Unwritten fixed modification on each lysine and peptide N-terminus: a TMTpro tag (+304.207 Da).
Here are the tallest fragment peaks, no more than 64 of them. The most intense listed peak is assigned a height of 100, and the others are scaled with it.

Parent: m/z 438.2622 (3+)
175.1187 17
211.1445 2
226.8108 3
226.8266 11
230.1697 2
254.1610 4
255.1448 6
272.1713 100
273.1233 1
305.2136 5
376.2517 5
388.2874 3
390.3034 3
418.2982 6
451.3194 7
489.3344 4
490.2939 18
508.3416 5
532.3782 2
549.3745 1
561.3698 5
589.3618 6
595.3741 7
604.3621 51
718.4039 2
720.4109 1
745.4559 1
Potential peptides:
* ANVESGK, 0.99
Calculated monoisotopic mass: 1311.7644 Da
Precursor mass error: +0.3 ppm
Share of listed intensity explained: 21%
Order taken from the database: none
Peak annotations:
m/z 490.2939: b2
m/z 451.3194: y1
m/z 595.3741: y3
m/z 589.3618: b3
m/z 508.3416: y2
m/z 305.2136: intact tag
m/z 376.2517: b1
m/z 561.3698: a3
m/z 718.4039: b4

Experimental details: The proteins had been digested by trypsin. The instrument used was Orbitrap Fusion Lumos.